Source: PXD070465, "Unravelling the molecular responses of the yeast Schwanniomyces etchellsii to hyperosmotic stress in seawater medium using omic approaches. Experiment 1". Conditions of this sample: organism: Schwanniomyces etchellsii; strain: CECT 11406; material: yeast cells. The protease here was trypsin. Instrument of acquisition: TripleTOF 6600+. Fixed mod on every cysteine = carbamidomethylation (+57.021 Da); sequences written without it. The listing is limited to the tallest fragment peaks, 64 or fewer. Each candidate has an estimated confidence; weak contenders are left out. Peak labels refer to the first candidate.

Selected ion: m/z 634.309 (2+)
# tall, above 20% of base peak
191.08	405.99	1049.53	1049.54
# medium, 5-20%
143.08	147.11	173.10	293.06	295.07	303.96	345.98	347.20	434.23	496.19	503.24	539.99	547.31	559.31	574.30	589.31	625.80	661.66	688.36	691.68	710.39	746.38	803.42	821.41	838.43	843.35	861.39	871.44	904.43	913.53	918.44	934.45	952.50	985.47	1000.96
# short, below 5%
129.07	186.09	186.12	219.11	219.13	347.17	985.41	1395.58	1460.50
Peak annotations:
ion	m/z
a2+	191.08
y3+	347.20
y4+	434.23
p-NH3++	625.80
y6+	710.39
y7-NH3+	821.41
y7+	838.43
y8+	952.50
y9+	1049.54
Proposed peptide: SMPNQYLSATR
Conf.: 0.99
Modifications: none
Formula: C53H86N16O18S
Backbone bonds with an ion: 6 of 10
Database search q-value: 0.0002
Precursor neutral mass: 1266.603 Da
Order not shown by the fragments: S1-M2, Y6-L7, A9-R11